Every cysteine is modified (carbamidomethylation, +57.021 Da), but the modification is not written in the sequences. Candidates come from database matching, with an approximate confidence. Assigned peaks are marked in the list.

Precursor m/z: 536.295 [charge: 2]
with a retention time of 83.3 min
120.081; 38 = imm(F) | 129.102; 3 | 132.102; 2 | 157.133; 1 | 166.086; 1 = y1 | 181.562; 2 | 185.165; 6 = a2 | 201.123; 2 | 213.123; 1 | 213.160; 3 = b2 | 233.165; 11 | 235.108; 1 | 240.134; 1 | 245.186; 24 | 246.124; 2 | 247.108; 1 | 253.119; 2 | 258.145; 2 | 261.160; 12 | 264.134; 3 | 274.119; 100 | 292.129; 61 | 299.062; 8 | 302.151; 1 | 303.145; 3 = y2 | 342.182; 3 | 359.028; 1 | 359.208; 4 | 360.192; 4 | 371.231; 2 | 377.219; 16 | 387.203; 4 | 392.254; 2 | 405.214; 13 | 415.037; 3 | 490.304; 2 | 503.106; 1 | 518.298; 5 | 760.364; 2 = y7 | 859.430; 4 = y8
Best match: LVVGTDLAHF 90%
Calculated mass: 1070.5760 Da; Cleavages seen: 4 of 9; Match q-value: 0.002; Organism: Homo sapiens; Precursor neutral mass: 1070.575 Da; Order not shown by the fragments: L1-V2, G4-A8

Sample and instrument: The material is from Homo sapiens. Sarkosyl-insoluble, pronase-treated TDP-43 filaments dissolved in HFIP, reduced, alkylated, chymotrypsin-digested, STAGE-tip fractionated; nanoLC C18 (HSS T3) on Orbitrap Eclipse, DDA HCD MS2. Proteins were digested with chymotrypsin. Peptides were fragmented with HCD and the spectra were recorded on Orbitrap Eclipse.